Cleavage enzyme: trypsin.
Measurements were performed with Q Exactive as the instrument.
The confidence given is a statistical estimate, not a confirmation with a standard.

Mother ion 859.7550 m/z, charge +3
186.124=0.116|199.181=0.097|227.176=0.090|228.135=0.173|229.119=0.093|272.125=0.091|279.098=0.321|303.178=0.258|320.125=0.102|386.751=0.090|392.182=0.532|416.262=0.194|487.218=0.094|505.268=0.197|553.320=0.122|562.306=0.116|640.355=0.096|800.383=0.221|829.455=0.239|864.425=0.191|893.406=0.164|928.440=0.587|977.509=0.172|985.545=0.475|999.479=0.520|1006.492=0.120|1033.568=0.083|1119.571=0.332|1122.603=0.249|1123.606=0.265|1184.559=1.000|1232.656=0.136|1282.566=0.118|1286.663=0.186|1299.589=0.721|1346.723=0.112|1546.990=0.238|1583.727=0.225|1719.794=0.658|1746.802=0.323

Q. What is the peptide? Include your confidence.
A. YDIIINVYGGGLN(+0.98)GQAGAC(+57.02)SHGIAR, probability 99%

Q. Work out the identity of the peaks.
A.
internal II-CO: 199.181
internal II: 227.176
internal IN: 228.135
internal DI: 229.119
b2: 279.098
b3: 392.182
y4: 416.262
b4: 505.268
y5: 553.320
y6: 640.355
y7: 800.383
y9: 928.440
b8-NH3: 977.509
y10: 999.479
y12: 1184.559
y13-NH3: 1282.566
y13: 1299.589
y17: 1583.727
y18: 1746.802

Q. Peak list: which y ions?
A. y4, y5, y6, y7, y9, y10, y12, y13, y17 and y18.